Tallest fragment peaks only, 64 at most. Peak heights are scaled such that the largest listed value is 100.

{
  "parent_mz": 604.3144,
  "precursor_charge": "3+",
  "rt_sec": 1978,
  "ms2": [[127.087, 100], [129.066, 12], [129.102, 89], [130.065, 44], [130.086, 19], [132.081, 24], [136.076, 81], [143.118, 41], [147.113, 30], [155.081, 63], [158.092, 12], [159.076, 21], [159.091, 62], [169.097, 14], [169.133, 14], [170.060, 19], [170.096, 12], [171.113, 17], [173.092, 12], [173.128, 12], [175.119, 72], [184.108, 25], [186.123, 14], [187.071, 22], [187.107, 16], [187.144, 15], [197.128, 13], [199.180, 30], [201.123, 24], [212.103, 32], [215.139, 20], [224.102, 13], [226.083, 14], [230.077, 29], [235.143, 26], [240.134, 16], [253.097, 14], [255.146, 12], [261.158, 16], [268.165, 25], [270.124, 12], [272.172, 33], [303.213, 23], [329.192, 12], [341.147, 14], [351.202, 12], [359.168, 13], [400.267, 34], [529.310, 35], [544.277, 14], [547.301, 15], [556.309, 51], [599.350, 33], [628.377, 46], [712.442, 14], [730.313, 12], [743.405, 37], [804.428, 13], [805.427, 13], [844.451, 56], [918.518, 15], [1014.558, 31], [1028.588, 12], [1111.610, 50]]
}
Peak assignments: 175.119 is y1, 272.172 is y2, 400.267 is y3, 529.310 is y4, 628.377 is y5, 743.405 is y6, 844.451 is y7, 1014.558 is y9, 1111.610 is y10, 556.309 is y10^2+, 186.123 is b1, 158.092 is y1-NH3, 255.146 is y2-NH3, 547.301 is y10-H2O^2+, 341.147 is b3-NH3, 268.165 is int(LPG)
Plausible peptides:
  (cam)-KGDNDLPGLTDVEKPR | about even
  K(cam)GDNDLPGLTDVEKPR | less likely
  KGD(cam)NDLPGLTDVEKPR | less likely
These differ only in where the modification sits.
Precursor neutral mass: 1809.921 Da

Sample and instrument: Peptides were produced with trypsin as the protease. Dissociation method: HCD.